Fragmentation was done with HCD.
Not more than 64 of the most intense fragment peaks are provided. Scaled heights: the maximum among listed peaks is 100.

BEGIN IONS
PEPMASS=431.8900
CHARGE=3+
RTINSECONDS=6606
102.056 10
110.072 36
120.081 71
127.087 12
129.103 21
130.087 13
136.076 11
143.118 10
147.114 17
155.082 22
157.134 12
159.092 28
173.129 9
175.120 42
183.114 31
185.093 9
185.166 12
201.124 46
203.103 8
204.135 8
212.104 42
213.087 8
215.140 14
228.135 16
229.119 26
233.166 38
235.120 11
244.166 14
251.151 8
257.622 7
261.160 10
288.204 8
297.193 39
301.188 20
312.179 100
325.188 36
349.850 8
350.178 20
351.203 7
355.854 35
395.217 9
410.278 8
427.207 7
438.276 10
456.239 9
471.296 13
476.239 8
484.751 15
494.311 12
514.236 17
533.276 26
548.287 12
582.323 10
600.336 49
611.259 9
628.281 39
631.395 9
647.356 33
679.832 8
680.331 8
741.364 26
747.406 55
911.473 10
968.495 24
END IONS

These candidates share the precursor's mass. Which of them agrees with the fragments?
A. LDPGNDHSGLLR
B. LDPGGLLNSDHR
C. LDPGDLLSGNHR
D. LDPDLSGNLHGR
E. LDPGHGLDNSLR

B
Ion types: b and y; matched: 8 for A, 13 for B, 8 for C, 5 for D and 8 for E.

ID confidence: 99%
Assignments: 110.072 immonium H; 175.120 y1; 201.124 a2; 212.104 internal PGG; 228.135 internal GGL; 229.119 b2; 257.622 y4++; 312.179 y2; 325.188 internal PGGL; 355.854 y10+++; 427.207 y3; 456.239 y8++; 476.239 y9-NH3++; 484.751 y9++; 514.236 y4; 533.276 y10++; 611.259 y5-NH3; 628.281 y5; 741.364 y6; 911.473 y8; 968.495 y9